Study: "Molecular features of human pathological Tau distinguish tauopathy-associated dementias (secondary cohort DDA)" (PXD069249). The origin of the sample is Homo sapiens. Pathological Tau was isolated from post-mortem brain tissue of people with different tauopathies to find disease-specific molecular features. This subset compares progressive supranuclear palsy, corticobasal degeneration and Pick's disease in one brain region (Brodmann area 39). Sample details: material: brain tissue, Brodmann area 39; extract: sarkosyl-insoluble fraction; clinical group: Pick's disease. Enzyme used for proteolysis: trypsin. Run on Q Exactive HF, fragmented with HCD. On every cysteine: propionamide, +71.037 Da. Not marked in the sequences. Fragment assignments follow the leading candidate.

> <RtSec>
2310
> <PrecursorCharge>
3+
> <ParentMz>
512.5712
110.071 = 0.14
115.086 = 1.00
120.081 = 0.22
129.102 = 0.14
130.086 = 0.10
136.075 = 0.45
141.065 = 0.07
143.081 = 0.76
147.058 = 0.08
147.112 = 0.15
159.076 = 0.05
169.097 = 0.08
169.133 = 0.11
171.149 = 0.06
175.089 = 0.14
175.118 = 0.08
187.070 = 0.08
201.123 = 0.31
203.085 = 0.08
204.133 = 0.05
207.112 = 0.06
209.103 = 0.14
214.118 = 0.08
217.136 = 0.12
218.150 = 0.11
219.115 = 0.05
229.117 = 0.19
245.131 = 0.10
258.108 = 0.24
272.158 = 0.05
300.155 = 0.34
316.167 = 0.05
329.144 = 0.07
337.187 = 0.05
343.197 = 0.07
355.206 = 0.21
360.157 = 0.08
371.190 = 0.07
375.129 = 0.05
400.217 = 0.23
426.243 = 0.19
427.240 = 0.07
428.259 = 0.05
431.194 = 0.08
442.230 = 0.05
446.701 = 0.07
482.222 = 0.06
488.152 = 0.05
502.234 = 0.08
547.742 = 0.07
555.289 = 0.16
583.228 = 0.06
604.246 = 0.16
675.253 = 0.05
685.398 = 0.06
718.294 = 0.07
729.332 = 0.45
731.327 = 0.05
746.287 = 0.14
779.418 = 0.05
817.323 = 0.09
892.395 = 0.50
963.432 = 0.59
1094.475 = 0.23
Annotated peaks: a2 = 115.09, b2 = 143.08, y8 = 963.43, y7 = 892.40, y6 = 729.33, imm(Y) = 136.08, int. ADL = 300.16, y2-17 = 201.12, int. AAD = 258.11, y9 = 1094.48, y3 = 355.21, int. DL = 229.12, y4 = 426.24, y5 = 555.29, y1 = 147.11, y1-18 = 129.10, int. AH = 209.10, imm(H) = 110.07, int. MA-28 = 175.09, int. LM-28 = 217.14, y2 = 218.15, int. LM = 245.13, y1-17 = 130.09, b3 = 214.12, int. DLM = 360.16, int. AD = 187.07, int. ADLM = 431.19, int. MA = 203.09, y7(2+) = 446.70, y9(2+) = 547.74, int. AADL = 371.19, b4 = 329.14, y8(2+) = 482.22, b5 = 442.23, int. LMA = 316.17, int. AD-28 = 159.08, int. CEA = 375.13
Plausible peptides:
1. AAADLMAYCEAHAK (99%)
Elemental formula: C65H102N18O21S2
Theoretical neutral mass: 1534.6908 Da
Error: +0.6 ppm
Backbone bonds with an ion: 12 of 13
Source protein: Guanine nucleotide-binding protein G(I)/G(S)/G(O) subunit gamma-2 (GNG2, P59768)
Protein positions: 33-46
Neutral mass: 1534.692 Da
Order not fixed by the main ion series: none